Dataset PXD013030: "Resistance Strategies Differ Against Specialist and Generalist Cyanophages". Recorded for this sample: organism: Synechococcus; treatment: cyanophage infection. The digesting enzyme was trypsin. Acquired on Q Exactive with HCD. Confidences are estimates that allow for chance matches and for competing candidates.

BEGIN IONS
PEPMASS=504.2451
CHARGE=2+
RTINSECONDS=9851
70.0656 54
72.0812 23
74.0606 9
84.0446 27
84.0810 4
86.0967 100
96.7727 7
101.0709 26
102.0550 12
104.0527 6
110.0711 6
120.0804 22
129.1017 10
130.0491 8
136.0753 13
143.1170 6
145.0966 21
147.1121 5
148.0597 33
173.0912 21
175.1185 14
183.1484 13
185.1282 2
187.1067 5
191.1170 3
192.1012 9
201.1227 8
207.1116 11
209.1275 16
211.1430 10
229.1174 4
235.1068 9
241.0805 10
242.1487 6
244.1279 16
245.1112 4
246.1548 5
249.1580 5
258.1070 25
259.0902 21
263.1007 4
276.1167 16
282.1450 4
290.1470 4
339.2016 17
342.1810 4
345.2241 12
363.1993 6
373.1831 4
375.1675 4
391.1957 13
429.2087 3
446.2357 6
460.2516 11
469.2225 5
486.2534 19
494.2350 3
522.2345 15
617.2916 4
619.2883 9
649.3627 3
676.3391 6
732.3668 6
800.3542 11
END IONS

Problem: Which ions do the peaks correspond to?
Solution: [(148.0597, "y1"), (276.1167, "y2"), (486.2534, "y4"), (617.2916, "y5"), (173.0912, "b2"), (244.1279, "b3"), (391.1957, "b4"), (522.2345, "b5"), (619.2883, "b6"), (732.3668, "b7"), (130.0491, "y1-H2O"), (258.1070, "y2-H2O"), (259.0902, "y2-NH3"), (469.2225, "y4-NH3"), (373.1831, "b4-H2O"), (74.0606, "a1"), (145.0966, "a2"), (363.1993, "a4"), (183.1484, "PL-CO internal"), (211.1430, "PL internal"), (242.1487, "LQ internal"), (290.1470, "AAF internal"), (339.2016, "PLQ internal"), (342.1810, "MPL internal"), (70.0656, "imm. P"), (84.0446, "imm. E-H2O"), (86.0967, "imm. L/I"), (101.0709, "imm. Q"), (102.0550, "imm. E"), (104.0527, "imm. M"), (120.0804, "imm. F")]

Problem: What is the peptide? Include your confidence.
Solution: TAAFMPLQE 99%

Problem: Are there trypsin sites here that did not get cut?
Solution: No, none.

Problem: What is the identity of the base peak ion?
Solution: That's imm. L/I at m/z 86.0967, in other words the immonium ion of leucine or isoleucine.

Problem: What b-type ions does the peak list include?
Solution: b2, b3, b4, b5, b6 and b7.